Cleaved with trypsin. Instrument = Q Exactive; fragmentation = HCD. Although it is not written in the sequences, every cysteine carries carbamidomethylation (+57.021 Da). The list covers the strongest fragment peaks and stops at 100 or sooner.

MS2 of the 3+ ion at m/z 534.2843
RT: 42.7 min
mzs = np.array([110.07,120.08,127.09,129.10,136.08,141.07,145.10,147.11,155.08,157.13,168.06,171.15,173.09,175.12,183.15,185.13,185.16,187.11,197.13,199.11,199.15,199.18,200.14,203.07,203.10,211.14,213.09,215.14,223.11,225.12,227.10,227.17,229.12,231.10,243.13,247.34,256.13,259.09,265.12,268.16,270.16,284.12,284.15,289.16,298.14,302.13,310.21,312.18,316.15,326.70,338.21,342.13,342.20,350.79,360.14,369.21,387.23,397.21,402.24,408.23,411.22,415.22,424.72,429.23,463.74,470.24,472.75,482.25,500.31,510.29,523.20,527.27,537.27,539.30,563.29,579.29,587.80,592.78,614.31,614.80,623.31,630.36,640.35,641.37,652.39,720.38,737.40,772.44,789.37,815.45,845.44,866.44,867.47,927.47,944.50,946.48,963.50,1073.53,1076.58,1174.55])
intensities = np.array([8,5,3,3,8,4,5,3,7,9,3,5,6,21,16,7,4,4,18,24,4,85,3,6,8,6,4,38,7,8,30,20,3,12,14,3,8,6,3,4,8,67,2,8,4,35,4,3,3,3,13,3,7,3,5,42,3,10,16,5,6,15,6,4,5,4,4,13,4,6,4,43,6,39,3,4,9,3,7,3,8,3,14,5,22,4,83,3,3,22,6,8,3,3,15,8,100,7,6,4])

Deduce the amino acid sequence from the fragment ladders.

The precursor ion at m/z 534.2843 carries charge 3+, so its neutral mass is 1599.831 Da.

y ions read from the C-terminal end; the starting point is water plus a proton (19.018):
y1 175.12: +156.10 = R
y2 289.16: +114.04 = N
y3 402.24: +113.08 = L/I
y4 539.30: +137.06 = H
y5 652.39: +113.09 = L/I
y6 815.45: +163.06 = Y
y7 944.50: +129.05 = E
y8 1073.53: +129.03 = E
Subtract the last y ion from the whole peptide (MH+): 527.31 = a gap, left open

These singly charged ions give only part of the sequence: [527.31 Da]EEYLHLNR. L stands for leucine or isoleucine, which have the same mass.

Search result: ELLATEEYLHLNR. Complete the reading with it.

The gap of 527.31 is ELLAT, calculated 527.296.
The peptide's calculated mass is 1599.826 Da.

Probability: 99%
Annotated peaks: 110.07 imm(H); 136.08 imm(Y); 175.12 y1; 215.14 a2; 225.12 b2-18; 243.13 b2; 270.16 y4(2+); 284.12 int(ATE-18); 289.16 y2; 302.13 int(ATE); 326.70 y5(2+); 338.21 b3-18; 360.14 int(TEE); 402.24 y3; 408.23 y6(2+); 415.22 int(LATE); 463.74 y7-18(2+); 472.75 y7(2+); 510.29 b5-18; 523.20 int(TEEY); 537.27 y8(2+); 539.30 y4; 587.80 y9(2+); 614.31 y10-18(2+); 614.80 y10-17(2+); 623.31 y10(2+); 652.39 y5; 815.45 y6; 927.47 y7-17; 944.50 y7; 1073.53 y8